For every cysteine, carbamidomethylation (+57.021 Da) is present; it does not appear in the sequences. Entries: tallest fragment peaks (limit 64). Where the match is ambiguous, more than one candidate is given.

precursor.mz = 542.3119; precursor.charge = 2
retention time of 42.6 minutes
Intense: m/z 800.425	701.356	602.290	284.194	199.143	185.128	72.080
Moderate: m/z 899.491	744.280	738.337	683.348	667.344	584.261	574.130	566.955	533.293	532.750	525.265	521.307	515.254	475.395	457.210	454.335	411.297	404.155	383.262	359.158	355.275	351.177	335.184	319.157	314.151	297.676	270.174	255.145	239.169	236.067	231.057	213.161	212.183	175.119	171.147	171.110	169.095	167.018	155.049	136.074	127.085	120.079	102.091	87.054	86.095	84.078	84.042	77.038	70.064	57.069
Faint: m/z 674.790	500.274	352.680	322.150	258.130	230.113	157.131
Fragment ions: [(70.064, "imm(P)"), (72.080, "imm(V)"), (86.095, "imm(L/I)"), (87.054, "imm(N)"), (157.131, "a2"), (171.147, "int. VV-CO"), (175.119, "y1"), (185.128, "b2"), (199.143, "int. VV"), (213.161, "int. LV"), (284.194, "b3"), (351.177, "y6^2"), (383.262, "b4"), (411.297, "int. LVVV"), (515.254, "y4"), (602.290, "y5"), (683.348, "y6-H2O"), (701.356, "y6"), (800.425, "y7"), (899.491, "y8")]
Candidate: ALVVVSPNER
Assignment confidence: 0.99
Lower-ranked matches: none in contention
PTMs: none
Monoisotopic mass: 1082.6084 Da
Bonds covered: 6 of 9
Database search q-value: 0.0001
From protein: Universal stress protein (uspA, I3R723)
Stretches of unproven order: A1-L2, P7-E9

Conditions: The sample analysed here came from Haloferax mediterranei ATCC 33500. Experimental condition: strain: R-4 (ATCC 33500); material: membrane fraction (detergent micelles); genotype: wild type; treatment: anaerobic with 50 mM nitrate (denitrifying); time: 6 days anaerobic incubation; medium: 20% salt water with 0.5% yeast extract; extract: Triton X-100 solubilised membrane proteins; method: reversed-phase peptide LC, positive ESI QTOF, Auto MS/MS. Proteolysis: trypsin. Which fragmentation method? CID.